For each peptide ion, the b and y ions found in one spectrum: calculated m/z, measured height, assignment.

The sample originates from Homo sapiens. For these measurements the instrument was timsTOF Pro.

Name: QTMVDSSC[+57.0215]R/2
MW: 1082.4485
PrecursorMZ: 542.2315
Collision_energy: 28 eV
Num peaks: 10
230.114 14 b2
335.150 18 y2
361.154 36 b3
422.182 29 y3
509.214 64 y4
624.241 100 y5
723.309 59 y6
854.349 58 y7
909.344 40 b8
955.397 35 y8

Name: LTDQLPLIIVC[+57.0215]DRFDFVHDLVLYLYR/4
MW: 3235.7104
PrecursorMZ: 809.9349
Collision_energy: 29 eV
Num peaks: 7
458.225 75 b4
571.309 56 b5
596.330 64 y9^2+
614.330 92 y4
727.414 100 y5
826.482 33 y6
1115.559 81 y17^2+

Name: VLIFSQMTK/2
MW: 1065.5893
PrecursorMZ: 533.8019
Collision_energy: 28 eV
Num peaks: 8
213.160 100 b2
379.201 38 y3
507.260 43 y4
594.292 59 y5
688.403 17 b6
741.360 64 y6
854.444 30 y7
967.528 9 y8

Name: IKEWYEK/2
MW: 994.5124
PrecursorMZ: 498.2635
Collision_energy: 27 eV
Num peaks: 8
371.229 31 b3
439.219 56 y3
557.308 93 b4
625.298 81 y4
720.372 43 b5
754.341 100 y5
849.414 28 b6
882.436 79 y6

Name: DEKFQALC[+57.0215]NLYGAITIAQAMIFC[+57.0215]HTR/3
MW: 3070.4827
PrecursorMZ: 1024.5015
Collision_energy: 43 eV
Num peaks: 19
520.240 46 b4
573.256 91 y4
610.292 100 b10^2+
648.299 47 b5
674.337 55 y11^2+
720.335 14 b12^2+
724.860 56 y12^2+
812.395 32 b14^2+
832.420 14 b7
833.409 24 y6
964.449 56 y7
1035.486 11 y8
1054.528 41 b19^2+
1120.048 27 b20^2+
1120.542 65 y19^2+
1177.084 11 y20^2+
1234.582 25 y10
1347.666 58 y11
1382.641 11 b11

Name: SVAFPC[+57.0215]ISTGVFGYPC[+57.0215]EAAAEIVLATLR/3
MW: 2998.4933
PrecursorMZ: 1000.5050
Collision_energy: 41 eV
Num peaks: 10
258.145 100 b3
405.213 12 b4
460.288 29 y4
672.440 27 y6
757.406 81 y14^2+
775.381 21 b7
914.567 20 y8
1127.678 21 y11
1249.625 43 y23^2+
1256.721 9 y12

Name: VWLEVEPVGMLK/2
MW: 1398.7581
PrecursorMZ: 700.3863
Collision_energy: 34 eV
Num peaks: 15
260.197 15 y2
286.155 100 b2
391.237 29 y3
399.239 27 b3
448.259 52 y4
528.282 75 b4
547.327 54 y5
627.350 54 b5
644.380 62 y6
756.393 18 b6
773.423 53 y7
872.491 88 y8
1001.534 85 y9
1114.618 95 y10
1300.697 19 y11